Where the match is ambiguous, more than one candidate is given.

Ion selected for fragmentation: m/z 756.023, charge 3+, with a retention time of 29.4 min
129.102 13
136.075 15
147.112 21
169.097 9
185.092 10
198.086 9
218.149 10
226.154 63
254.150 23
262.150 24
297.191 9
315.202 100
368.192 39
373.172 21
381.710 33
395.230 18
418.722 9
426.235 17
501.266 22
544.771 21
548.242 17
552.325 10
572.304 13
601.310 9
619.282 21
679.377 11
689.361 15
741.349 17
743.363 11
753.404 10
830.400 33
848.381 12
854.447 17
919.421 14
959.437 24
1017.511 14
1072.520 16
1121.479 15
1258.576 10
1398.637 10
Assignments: Imm-Y 136.075; y(2) 262.150; b(8)-H2O 2+ 418.722; internal-PAVAS 426.235; y(6) 548.242; b(5) 552.325; y(7) 619.282; b(7) 753.404; y(9) 848.381; b(8) 854.447; y(10) 919.421; b(9) 1017.511; y(12) 1121.479
Candidate peptides:
  [Carbamidomethyl]-RPAVASNTYQSDATQAGGGDSR, probability 25%
  anything else, probability 75%
Observed mass: 2265.047 Da

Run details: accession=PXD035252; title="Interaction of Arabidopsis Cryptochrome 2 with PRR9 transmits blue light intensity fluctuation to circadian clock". The sample originates from Arabidopsis thaliana. Proteins were proteolysed with trypsin. Mass spectrometer: Orbitrap Fusion Lumos. Fragmentation method: HCD.